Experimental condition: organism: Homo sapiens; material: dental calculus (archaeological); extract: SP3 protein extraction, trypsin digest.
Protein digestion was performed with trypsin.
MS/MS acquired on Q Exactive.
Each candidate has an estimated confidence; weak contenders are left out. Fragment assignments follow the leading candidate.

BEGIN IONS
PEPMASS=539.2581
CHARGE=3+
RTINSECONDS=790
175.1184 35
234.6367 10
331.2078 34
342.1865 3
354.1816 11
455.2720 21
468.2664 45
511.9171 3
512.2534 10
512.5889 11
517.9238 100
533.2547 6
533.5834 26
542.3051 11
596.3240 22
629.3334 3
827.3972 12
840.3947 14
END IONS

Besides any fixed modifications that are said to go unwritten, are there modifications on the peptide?
Yes, it has oxidation on M7.

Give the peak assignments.
175.1184 -> y1, 234.6367 -> y4(2+), 331.2078 -> y3, 342.1865 -> b3, 354.1816 -> y6-H2O(2+), 455.2720 -> b4, 468.2664 -> y4, 517.9238 -> p-CH4SO(3+), 533.2547 -> p-H2O(3+), 533.5834 -> p-NH3(3+), 542.3051 -> b5, 596.3240 -> y5, 629.3334 -> b6, 827.3972 -> b8-CH4SO, 840.3947 -> y7

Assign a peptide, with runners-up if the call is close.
{"RGQISSM[Oxidation]DEQHGVR": 0.99}

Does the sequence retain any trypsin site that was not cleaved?
No cut occurred after R1, so the count is 1.

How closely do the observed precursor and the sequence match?
Compared with the calculated m/z (539.2584), the error amounts to -0.5 ppm.